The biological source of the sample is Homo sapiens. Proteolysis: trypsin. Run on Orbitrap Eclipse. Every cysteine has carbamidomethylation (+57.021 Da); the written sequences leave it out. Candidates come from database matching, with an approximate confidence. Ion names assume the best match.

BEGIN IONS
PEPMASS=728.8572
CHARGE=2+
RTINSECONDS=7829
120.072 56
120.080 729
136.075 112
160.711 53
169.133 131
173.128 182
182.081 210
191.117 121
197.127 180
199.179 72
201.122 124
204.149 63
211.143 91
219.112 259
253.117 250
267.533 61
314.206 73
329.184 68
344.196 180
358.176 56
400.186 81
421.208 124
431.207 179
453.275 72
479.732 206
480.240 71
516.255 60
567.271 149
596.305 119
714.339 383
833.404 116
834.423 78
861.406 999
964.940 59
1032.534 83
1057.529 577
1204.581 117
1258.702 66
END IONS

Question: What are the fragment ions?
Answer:
- 182.081: y1
- 253.117: y2
- 400.186: y3
- 596.305: y5
- 567.271: b5
- 714.339: b6
- 861.406: b7
- 431.207: b7 2+
- 479.732: b8 2+
- 1057.529: b9
- 1204.581: b10
- 169.133: PV-CO internal
- 191.117: FA-CO internal
- 197.127: PV internal
- 219.112: FA internal
- 344.196: FPV internal
- 120.080: Imm-F
- 136.075: Imm-Y

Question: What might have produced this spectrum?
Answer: HCLGVFFPVFAY
Match probability: 99%

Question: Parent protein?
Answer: Condensin complex subunit 3 (NCAPG, Q9BPX3), residues 750 to 761.